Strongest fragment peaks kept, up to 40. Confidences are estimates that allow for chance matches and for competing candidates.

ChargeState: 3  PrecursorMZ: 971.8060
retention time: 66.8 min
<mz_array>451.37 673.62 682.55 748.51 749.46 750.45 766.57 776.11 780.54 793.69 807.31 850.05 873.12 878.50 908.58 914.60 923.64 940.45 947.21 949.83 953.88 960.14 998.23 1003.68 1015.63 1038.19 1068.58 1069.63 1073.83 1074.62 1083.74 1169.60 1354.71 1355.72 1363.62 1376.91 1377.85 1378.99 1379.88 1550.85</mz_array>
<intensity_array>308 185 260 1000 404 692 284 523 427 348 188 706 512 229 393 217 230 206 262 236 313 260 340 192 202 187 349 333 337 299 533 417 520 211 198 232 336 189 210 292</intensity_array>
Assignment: (+304.21)-IGC(+57.02)DQHTSC(+57.02)PVGQTC(+57.02)C(+57.02)PSLK(+304.21) (very high, 99%)
Modified residues: a TMTpro tag on the N-terminus, carbamidomethylation on C3, carbamidomethylation on C9, carbamidomethylation on C15, carbamidomethylation on C16 and a TMTpro tag on K20 | Chemical formula: C107[13C]14H199N31[15N]4O39S4 | Precursor mass error: +2.2 ppm | Explained intensity: 62% | Bonds covered: 10 of 19 | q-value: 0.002 | Precursor neutral mass: 2912.396 Da | Termini: one end was not made by the enzyme | Order taken from the database: I1-D4, T7-C9, P10-V11, G12-Q13, P17-L19
Interpreted peaks: 451.37 is y1, 682.55 is b9++, 748.51 is y4, 749.46 is y4 isotope, 750.45 is b4, 776.11 is y11++, 780.54 is b11++, 873.12 is b13++, 878.50 is b5, 908.58 is y5, 914.60 is b14-H2O++, 923.64 is b14++, 949.83 is y14++, 1003.68 is b15++, 1015.63 is b6, 1068.58 is y6, 1083.74 is b16++, 1169.60 is y7, 1354.71 is y9, 1355.72 is y9 isotope, 1363.62 is b9, 1550.85 is y11

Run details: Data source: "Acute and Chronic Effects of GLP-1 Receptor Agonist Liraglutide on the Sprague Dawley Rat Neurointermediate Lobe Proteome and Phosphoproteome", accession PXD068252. Biological source: Rattus norvegicus. Sample conditions: material: neurointermediate lobe of pituitary; strain: Sprague Dawley; fraction: 10. Proteins were cut into peptides with trypsin. Precursors were fragmented using CID; instrument: Orbitrap Fusion Lumos. Expect fragment mass errors of up to 0.5 m/z.